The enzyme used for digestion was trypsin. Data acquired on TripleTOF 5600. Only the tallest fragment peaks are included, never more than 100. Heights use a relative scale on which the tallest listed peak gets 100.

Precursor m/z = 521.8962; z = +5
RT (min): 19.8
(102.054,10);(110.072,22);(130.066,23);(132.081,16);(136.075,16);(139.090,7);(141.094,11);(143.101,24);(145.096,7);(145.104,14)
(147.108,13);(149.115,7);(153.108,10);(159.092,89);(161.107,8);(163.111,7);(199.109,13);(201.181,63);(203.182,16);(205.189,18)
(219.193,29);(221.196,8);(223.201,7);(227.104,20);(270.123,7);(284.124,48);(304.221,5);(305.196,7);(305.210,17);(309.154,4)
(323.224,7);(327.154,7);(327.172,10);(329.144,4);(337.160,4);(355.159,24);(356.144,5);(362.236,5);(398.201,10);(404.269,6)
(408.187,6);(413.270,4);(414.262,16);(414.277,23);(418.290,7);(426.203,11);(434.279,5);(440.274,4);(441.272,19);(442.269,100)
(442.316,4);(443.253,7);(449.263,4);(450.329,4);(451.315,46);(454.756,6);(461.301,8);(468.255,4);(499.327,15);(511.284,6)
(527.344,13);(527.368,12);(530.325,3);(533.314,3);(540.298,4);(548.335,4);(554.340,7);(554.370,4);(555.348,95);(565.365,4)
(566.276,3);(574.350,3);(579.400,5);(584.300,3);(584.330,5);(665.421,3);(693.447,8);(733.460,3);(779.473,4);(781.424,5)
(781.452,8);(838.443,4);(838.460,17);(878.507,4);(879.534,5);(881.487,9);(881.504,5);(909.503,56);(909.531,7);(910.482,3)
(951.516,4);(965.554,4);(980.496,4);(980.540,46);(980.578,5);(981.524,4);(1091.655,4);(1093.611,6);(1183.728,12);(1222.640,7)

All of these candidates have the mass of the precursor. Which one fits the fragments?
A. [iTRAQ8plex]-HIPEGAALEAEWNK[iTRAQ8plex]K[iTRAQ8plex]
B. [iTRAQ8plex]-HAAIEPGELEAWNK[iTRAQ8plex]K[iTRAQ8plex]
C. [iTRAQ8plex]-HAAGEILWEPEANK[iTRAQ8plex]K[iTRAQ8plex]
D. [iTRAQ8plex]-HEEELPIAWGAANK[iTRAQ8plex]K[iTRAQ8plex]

A fits best.

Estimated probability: 0.99
Fragment matches: 102.054 (immonium E), 110.072 (immonium H), 159.092 (immonium W), 199.109 (internal PE-CO), 227.104 (internal PE), 284.124 (internal PEG), 305.210 (tag ion), 329.144 (internal EGAA), 355.159 (internal PEGA), 414.277 (a1), 434.279 (y1-NH3), 442.269 (b1), 442.316 (y2 2+), 451.315 (y1), 499.327 (y3 2+), 527.368 (a2), 555.348 (b2), 781.452 (b4), 838.460 (b5), 881.504 (a6), 909.503 (b6), 980.540 (b7), 1093.611 (b8), 1183.728 (y4), 1222.640 (b9)